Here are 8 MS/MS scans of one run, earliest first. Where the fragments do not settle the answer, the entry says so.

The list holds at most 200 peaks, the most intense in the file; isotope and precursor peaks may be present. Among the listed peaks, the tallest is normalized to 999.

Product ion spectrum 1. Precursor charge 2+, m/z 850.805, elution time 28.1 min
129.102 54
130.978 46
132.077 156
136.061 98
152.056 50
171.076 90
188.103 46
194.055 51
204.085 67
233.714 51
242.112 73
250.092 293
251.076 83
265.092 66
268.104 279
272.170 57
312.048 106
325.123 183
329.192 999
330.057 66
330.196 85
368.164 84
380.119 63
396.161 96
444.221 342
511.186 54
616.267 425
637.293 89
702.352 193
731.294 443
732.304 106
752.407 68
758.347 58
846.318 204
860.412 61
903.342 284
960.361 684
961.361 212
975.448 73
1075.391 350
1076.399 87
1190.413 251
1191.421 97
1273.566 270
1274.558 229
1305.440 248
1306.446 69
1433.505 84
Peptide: NH(+15.99)GADDDGGDDGDDGPR
Conf.: 75%
Ion assignments:
250.092 → b2-H2O
251.076 → b2-NH3
268.104 → b2
272.170 → y2
325.123 → b3
329.192 → y3
330.196 → y3 13C
368.164 → a4
396.161 → b4
444.221 → y4
511.186 → b5
616.267 → y6
731.294 → y7
732.304 → y7 13C
846.318 → y8
903.342 → y9
960.361 → y10
961.361 → y10 13C
1075.391 → y11
1076.399 → y11 13C
1190.413 → y12
1191.421 → y12 13C
1305.440 → y13
1306.446 → y13 13C
1433.505 → y15

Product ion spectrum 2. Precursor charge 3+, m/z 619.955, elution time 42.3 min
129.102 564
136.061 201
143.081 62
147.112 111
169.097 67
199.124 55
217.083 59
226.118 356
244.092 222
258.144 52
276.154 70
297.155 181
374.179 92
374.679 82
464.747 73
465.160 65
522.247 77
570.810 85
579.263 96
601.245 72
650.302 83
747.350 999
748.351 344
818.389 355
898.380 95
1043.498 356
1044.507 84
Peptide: GDAATEQAAPQAPASSEEK
Conf.: 90%
Ion assignments:
129.102 → y1-H2O
143.081 → int(AA)
147.112 → y1
169.097 → int(AP)
217.083 → int(SE)
226.118 → int(PQ)
244.092 → b3
258.144 → y2-H2O
276.154 → y2
297.155 → int(APQ)
374.179 → y7²⁺
374.679 → y7²⁺ 13C
522.247 → y10²⁺
579.263 → y5
601.245 → int(PASSEE)
650.302 → y6
747.350 → y7
748.351 → y7 13C
818.389 → y8
1043.498 → y10
1044.507 → y10 13C

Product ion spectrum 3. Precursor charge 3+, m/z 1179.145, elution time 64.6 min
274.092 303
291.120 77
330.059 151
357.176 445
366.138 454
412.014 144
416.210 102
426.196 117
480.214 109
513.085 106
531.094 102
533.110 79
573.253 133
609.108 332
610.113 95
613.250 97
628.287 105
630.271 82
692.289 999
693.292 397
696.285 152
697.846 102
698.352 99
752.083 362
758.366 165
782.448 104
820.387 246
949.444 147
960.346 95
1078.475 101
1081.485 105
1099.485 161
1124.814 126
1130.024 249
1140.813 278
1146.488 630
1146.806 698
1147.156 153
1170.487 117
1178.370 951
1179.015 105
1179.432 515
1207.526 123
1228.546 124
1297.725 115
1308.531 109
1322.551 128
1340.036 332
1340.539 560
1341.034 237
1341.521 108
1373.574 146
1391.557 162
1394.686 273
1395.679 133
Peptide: NLESEGKPEDEGSTEDEAKS(+79.97)DEEEKPDM(+15.99)EGK isolated at M+1
Conf.: 75%
Other possibilities: NLESEGKPEDEGS(+79.97)TEDEAKSDEEEKPDM(+15.99)EGK isolated at M+1 - 10%; NLESEGKPEDEGST(+79.97)EDEAKSDEEEKPDM(+15.99)EGK isolated at M+1 - 5%
The fragments leave the site open.
Ion assignments for the leading candidate:
357.176 → b3
426.196 → b4-H2O
480.214 → y4
573.253 → b5
613.250 → b6-NH3
630.271 → b6
692.289 → y6
693.292 → y6 13C
696.285 → y12-H3PO4²⁺
758.366 → b7
820.387 → y7
949.444 → y8
1078.475 → y9
1081.485 → b10-H2O
1099.485 → b10
1207.526 → y10
1228.546 → b11
1322.551 → y11
1340.036 → y24-H3PO4²⁺
1340.539 → y24-H3PO4²⁺ 13C
1341.034 → y24-H3PO4²⁺ 13C2
1391.557 → y12-H3PO4

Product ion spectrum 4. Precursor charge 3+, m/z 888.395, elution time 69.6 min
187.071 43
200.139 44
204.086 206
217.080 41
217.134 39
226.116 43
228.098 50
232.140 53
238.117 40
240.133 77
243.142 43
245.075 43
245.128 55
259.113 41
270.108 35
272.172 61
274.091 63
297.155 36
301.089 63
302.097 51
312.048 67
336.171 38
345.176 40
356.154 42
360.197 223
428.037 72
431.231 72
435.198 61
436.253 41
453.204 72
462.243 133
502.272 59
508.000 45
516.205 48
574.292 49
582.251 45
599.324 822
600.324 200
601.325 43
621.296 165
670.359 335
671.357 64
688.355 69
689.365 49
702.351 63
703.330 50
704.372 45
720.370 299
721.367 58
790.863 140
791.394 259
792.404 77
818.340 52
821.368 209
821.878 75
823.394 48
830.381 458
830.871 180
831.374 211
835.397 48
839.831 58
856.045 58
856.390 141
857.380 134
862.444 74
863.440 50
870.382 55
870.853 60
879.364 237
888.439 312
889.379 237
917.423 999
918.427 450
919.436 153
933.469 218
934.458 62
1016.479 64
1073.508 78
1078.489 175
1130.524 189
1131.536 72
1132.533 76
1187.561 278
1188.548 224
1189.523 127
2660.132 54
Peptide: S(+79.97)AAGSPPAVAAAGSGN(+0.98)GAGGGVSC(+57.02)APAAGAGR isolated at M+1
Conf.: 55%
Other possibilities: SAAGS(+79.97)PPAVAAAGSGNGAGGGVSC(+57.02)APAAGAGR isolated at M+2 - 25%; S(+79.97)AAGSPPAVAAAGSGNGAGGGVSC(+57.02)APAAGAGR isolated at M+2 - 5%
Ion assignments for the leading candidate:
232.140 → y2
240.133 → int(APA)
297.155 → int(PAAG)
356.154 → b5-H3PO4
360.197 → y4
431.231 → y5
436.253 → int(PPAVA)
453.204 → b6-H3PO4
502.272 → y6
599.324 → y7
600.324 → y7 13C
601.325 → y7 13C2
621.296 → b8-H3PO4
670.359 → y8
671.357 → y8 13C
720.370 → b9-H3PO4
791.394 → b10-H3PO4
792.404 → b10-H3PO4 13C
818.340 → b9
830.381 → y9
862.444 → b11-H3PO4
863.440 → b11-H3PO4 13C
917.423 → y10
918.427 → y10 13C
919.436 → y10 13C2
933.469 → b12-H3PO4
1016.479 → y11
1073.508 → y12
1130.524 → y13
1131.536 → y13 13C
1132.533 → y13 13C2
1187.561 → y14

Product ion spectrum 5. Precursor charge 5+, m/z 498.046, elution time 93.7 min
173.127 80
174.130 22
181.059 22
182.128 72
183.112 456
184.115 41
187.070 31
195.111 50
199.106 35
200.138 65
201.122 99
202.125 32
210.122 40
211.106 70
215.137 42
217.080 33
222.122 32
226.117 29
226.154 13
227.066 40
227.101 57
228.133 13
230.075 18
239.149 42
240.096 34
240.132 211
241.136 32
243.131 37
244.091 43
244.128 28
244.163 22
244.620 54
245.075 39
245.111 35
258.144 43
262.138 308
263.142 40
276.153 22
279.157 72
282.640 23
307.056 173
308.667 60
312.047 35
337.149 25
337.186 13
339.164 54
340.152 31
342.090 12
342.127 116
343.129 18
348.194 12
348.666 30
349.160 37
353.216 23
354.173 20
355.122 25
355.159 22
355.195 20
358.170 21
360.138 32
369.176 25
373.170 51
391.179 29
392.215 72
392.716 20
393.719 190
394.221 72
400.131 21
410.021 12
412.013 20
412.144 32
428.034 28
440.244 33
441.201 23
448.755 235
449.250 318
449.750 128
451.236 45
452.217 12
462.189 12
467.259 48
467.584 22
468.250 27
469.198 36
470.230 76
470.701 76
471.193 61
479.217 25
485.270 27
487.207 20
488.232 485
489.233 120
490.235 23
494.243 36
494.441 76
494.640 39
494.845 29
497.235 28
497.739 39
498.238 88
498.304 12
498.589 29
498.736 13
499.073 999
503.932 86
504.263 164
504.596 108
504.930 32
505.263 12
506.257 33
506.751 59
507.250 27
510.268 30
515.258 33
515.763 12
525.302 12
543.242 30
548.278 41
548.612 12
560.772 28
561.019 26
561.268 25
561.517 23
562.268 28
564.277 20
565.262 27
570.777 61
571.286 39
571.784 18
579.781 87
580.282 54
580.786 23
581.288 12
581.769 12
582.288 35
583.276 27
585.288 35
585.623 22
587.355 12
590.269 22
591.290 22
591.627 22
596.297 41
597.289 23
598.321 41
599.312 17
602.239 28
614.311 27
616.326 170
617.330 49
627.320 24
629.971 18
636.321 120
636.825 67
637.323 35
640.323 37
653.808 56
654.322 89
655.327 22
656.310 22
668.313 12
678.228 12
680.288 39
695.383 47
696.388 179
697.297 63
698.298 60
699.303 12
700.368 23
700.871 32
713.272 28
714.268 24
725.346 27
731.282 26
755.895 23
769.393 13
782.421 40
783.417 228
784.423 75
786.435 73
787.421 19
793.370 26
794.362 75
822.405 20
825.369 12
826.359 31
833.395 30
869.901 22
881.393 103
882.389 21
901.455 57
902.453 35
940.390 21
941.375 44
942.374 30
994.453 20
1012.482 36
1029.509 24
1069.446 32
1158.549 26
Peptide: QVEKNDEDQKIEQDGIKPEDK isolated at M+1
Conf.: 80%
Other possibilities: QVEKN(+0.98)DEDQKIEQDGIKPEDK - 5%
Ion assignments for the leading candidate:
199.106 → int(PE-CO)
200.138 → a2
210.122 → b2-H2O
211.106 → b2-NH3
215.137 → int(IE-CO)
217.080 → int(DE-CO)
226.154 → int(KP)
227.066 → int(DE-H2O)
227.101 → int(PE)
228.133 → b2
230.075 → int(ND)
240.132 → int(EK-H2O)
241.136 → int(EK-H2O) 13C
243.131 → int(IE)
244.091 → int(DQ)
244.128 → y2-H2O
244.620 → y4²⁺
245.075 → int(DE)
245.111 → y2-NH3
258.144 → int(EK)
262.138 → y2
263.142 → y2 13C
308.667 → y5²⁺
337.186 → int(KPE-H2O)
339.164 → b3-H2O
340.152 → b3-NH3
342.127 → int(PED)
343.129 → int(PED) 13C
348.666 → b6-H2O²⁺
349.160 → b6-NH3²⁺
355.195 → int(KPE)
358.170 → int(KND)
373.170 → y3-H2O
391.179 → y3
393.719 → y7²⁺
394.221 → y7²⁺ 13C
451.236 → y8²⁺
470.701 → b8-H2O²⁺
471.193 → b8-NH3²⁺
485.270 → b4
488.232 → y4
489.233 → y4 13C
490.235 → y4 13C2
494.243 → p-H2O⁵⁺
494.441 → p-NH3⁵⁺
494.640 → p-NH3⁵⁺ 13C
494.845 → p-NH3⁵⁺ 13C2
506.257 → y9-H2O²⁺
506.751 → y9-NH3²⁺
507.250 → y9-NH3²⁺ 13C
515.258 → y9²⁺
515.763 → y9²⁺ 13C
548.278 → y14³⁺
548.612 → y14³⁺ 13C
570.777 → y10-H2O²⁺
579.781 → y10²⁺
580.282 → y10²⁺ 13C
580.786 → y10²⁺ 13C2
581.288 → y10²⁺ 13C3
582.288 → b5-NH3
591.290 → y15³⁺
591.627 → y15³⁺ 13C
598.321 → y5-H2O
599.312 → b5
616.326 → y5
617.330 → y5 13C
627.320 → y11-H2O²⁺
636.321 → y11²⁺
636.825 → y11²⁺ 13C
637.323 → y11²⁺ 13C2
700.368 → y12²⁺
700.871 → y12²⁺ 13C
755.895 → y13-NH3²⁺
786.435 → y7
825.369 → b7-H2O
826.359 → b7-NH3
869.901 → b15-H2O²⁺
901.455 → y8
902.453 → y8 13C
940.390 → b8-H2O
941.375 → b8-NH3
942.374 → b8-NH3 13C
1012.482 → y9-NH3
1029.509 → y9
1069.446 → b9-NH3
1158.549 → y10

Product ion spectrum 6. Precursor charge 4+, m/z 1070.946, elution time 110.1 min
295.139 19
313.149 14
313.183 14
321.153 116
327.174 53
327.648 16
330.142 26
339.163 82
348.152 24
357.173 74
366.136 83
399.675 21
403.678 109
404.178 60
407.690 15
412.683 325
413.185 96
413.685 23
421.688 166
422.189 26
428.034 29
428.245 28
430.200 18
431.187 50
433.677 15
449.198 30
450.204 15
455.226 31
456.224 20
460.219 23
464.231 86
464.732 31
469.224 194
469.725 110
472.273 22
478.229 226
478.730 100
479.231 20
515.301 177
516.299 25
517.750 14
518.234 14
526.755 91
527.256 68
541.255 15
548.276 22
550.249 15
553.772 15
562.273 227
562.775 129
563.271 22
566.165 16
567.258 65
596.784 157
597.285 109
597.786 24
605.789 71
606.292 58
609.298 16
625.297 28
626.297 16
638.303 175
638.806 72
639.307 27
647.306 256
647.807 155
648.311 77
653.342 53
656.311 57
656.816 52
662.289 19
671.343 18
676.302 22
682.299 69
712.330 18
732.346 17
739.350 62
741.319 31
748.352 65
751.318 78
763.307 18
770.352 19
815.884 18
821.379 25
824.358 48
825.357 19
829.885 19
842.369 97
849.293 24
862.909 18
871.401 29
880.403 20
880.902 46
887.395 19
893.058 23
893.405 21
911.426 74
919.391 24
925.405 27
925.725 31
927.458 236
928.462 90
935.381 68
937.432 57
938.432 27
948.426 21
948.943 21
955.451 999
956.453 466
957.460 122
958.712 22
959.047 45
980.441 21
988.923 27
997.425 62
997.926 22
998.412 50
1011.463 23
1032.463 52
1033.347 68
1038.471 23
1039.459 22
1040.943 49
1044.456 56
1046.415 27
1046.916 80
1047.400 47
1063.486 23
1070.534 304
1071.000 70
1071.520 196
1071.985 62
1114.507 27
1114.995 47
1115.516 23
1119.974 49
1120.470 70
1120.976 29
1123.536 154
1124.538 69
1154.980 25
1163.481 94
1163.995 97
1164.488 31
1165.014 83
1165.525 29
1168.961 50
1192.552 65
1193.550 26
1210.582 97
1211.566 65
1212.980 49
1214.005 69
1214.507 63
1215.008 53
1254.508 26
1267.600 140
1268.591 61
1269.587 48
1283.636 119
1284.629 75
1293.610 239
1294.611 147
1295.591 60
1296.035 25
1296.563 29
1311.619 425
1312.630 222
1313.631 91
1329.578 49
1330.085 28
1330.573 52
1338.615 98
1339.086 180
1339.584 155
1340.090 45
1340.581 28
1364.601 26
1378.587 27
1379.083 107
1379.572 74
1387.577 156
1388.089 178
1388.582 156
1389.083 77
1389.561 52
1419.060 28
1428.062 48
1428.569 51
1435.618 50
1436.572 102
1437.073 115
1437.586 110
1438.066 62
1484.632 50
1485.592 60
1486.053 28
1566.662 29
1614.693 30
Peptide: SRGEHSSTLPASTPSYTSGTS(+79.97)PTSLSSLEEDSDS(+79.97)S(+79.97)PSRR
Conf.: 25%
Other possibilities: SRGEHSSTLPASTPSYTSGTSPTSLSSLEEDS(+79.97)DS(+79.97)S(+79.97)PSRR - 10%; SRGEHSSTLPASTPS(+79.97)YTSGTSPTSLSSLEEDSDS(+79.97)S(+79.97)PSRR - 10%; SRGEHSSTLPASTPSYTSGTSPTS(+79.97)LSSLEEDSDS(+79.97)S(+79.97)PSRR - 10%
The fragments leave the site open.
Ion assignments for the leading candidate:
327.648 → b6²⁺
330.142 → int(PSY-H2O)
348.152 → int(PSY)
357.173 → int(PAST)
412.683 → b8-H2O²⁺
413.185 → b8-H2O²⁺ 13C
413.685 → b8-H2O²⁺ 13C2
421.688 → b8²⁺
422.189 → b8²⁺ 13C
430.200 → b4
433.677 → y7-H3PO4²⁺
449.198 → int(TPSY)
450.204 → int(TPSY) 13C
469.224 → b9-H2O²⁺
469.725 → b9-H2O²⁺ 13C
478.229 → b9²⁺
478.730 → b9²⁺ 13C
479.231 → b9²⁺ 13C2
515.301 → y4
516.299 → y4 13C
517.750 → b10-H2O²⁺
526.755 → b10²⁺
527.256 → b10²⁺ 13C
541.255 → int(PASTPS)
562.273 → b11²⁺
562.775 → b11²⁺ 13C
563.271 → b11²⁺ 13C2
567.258 → b5
596.784 → b12-H2O²⁺
597.285 → b12-H2O²⁺ 13C
597.786 → b12-H2O²⁺ 13C2
605.789 → b12²⁺
606.292 → b12²⁺ 13C
647.306 → b13-H2O²⁺
647.807 → b13-H2O²⁺ 13C
648.311 → b13-H2O²⁺ 13C2
656.311 → b13²⁺
656.816 → b13²⁺ 13C
682.299 → y5
739.350 → b15-H2O²⁺
741.319 → b7
748.352 → b15²⁺
751.318 → y6-H3PO4
821.379 → b16-NH3²⁺
824.358 → b8-H2O
825.357 → b8-H2O 13C
829.885 → b16²⁺
842.369 → b8
849.293 → y6
871.401 → b17-H2O²⁺
880.403 → b17²⁺
927.458 → a9
928.462 → a9 13C
937.432 → b9-H2O
938.432 → b9-H2O 13C
955.451 → b9
956.453 → b9 13C
957.460 → b9 13C2
1033.347 → y8-H2O
1046.415 → y18-H2O²⁺
1123.536 → b11
1124.538 → b11 13C
1168.961 → y21-H3PO4²⁺
1192.552 → b12-H2O
1193.550 → b12-H2O 13C
1210.582 → b12
1293.610 → b13-H2O
1294.611 → b13-H2O 13C
1311.619 → b13
1312.630 → b13 13C
1313.631 → b13 13C2
1436.572 → y26-H3PO4²⁺
1437.073 → y26-H3PO4²⁺ 13C
1437.586 → y26-H3PO4²⁺ 13C2

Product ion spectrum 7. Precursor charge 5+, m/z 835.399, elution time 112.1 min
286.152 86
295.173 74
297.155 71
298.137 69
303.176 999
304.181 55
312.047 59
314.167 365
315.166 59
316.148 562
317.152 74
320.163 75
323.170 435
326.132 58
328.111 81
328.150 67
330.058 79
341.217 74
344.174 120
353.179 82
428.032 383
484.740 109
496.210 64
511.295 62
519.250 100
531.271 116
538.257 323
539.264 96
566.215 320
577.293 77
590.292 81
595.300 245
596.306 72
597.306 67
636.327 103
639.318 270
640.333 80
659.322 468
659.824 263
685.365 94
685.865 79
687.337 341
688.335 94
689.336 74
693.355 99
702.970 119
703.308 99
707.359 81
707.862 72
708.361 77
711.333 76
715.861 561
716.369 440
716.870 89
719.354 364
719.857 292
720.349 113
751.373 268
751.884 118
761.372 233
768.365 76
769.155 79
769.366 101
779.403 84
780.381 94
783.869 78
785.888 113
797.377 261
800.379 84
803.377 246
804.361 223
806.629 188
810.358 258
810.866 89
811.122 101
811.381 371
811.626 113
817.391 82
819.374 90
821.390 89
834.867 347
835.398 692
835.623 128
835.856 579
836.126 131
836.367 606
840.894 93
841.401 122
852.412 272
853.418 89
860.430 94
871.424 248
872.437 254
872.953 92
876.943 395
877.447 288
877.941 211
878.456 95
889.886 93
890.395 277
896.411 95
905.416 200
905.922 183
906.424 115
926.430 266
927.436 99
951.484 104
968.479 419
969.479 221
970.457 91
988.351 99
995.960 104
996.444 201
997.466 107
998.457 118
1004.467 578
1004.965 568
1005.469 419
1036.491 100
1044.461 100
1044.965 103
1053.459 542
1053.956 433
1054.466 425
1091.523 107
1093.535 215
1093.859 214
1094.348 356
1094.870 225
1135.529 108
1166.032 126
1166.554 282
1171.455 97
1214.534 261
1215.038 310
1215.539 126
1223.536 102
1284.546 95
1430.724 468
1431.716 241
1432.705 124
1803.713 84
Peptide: LEAPPSPSLGSGLGTEHLPPQPTESSS(+79.97)PERSPPSPATDQR isolated at M+2
Conf.: 65%
Other possibilities: LEAPPSPSLGSGLGTEHLPPQPTESS(+79.97)SPERSPPSPATDQR isolated at M+2 - 20%
The fragments leave the site open.
Ion assignments for the leading candidate:
286.152 → y2-NH3
298.137 → int(EAP)
303.176 → y2
304.181 → y2 13C
314.167 → b3
315.166 → int(LGSG)
323.170 → int(PPQ)
328.150 → int(PTE)
344.174 → y6²⁺
353.179 → int(APPS)
484.740 → y9²⁺
519.250 → y4
577.293 → b6-H2O
590.292 → y5
595.300 → b6
596.306 → b6 13C
597.306 → b6 13C2
687.337 → y6
688.335 → y6 13C
689.336 → y6 13C2
719.354 → y13²⁺
719.857 → y13²⁺ 13C
761.372 → b8-H2O
779.403 → b8
797.377 → y15-H3PO4²⁺
840.894 → y16-H3PO4²⁺
841.401 → y16-H3PO4²⁺ 13C
871.424 → y8
872.437 → b18²⁺
889.886 → y16²⁺
890.395 → y16²⁺ 13C
905.416 → y17-H3PO4²⁺
905.922 → y17-H3PO4²⁺ 13C
906.424 → y17-H3PO4²⁺ 13C2
968.479 → y9
969.479 → y9 13C
1004.467 → y19-H3PO4²⁺
1004.965 → y19-H3PO4²⁺ 13C
1005.469 → y19-H3PO4²⁺ 13C2
1044.461 → y19-H2O²⁺
1044.965 → y19-H2O²⁺ 13C
1053.459 → y19²⁺
1053.956 → y19²⁺ 13C
1054.466 → y19²⁺ 13C2
1093.535 → b12
1166.032 → y21²⁺
1214.534 → y22²⁺
1215.038 → y22²⁺ 13C
1215.539 → y22²⁺ 13C2

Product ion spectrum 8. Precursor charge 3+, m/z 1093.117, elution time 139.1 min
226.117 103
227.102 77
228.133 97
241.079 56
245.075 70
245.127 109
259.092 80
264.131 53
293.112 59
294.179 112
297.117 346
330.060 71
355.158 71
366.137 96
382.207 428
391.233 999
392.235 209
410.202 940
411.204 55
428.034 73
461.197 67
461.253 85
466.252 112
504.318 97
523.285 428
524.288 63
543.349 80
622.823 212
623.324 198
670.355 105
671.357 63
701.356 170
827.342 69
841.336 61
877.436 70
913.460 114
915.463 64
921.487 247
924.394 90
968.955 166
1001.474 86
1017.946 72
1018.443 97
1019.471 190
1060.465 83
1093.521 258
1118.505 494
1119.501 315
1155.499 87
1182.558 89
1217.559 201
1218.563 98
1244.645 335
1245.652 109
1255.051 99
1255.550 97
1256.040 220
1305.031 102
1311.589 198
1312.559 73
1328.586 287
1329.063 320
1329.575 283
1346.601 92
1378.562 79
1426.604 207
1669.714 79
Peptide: ELDEGRYGVYEDENYEVGS(+79.97)DDEEIPFK isolated at M+1
Conf.: 90%
Ion assignments:
294.179 → y2
391.233 → y3
392.235 → y3 13C
504.318 → y4
877.436 → y7
1001.474 → b9-H2O
1019.471 → b9
1118.505 → y10-H3PO4
1119.501 → y10-H3PO4 13C
1182.558 → b10
1217.559 → y11-H3PO4
1218.563 → y11-H3PO4 13C
1311.589 → b11
1346.601 → y12-H3PO4
1426.604 → b12
1669.714 → b14

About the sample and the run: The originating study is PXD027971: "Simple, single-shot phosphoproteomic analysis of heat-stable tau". The study's record names Macaca mulatta and Rattus norvegicus. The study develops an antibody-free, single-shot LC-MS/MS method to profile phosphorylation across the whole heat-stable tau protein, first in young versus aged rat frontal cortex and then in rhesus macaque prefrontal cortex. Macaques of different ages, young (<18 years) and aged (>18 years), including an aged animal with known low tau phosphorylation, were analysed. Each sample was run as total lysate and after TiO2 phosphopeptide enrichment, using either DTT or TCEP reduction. Experimental condition: material: dorsolateral prefrontal cortex; time: 15.5 years of age; age group: young; extract: heat-stable fraction, TiO2 phosphopeptide enrichment. The protein sample was treated with trypsin for digestion. Instrument: Q Exactive.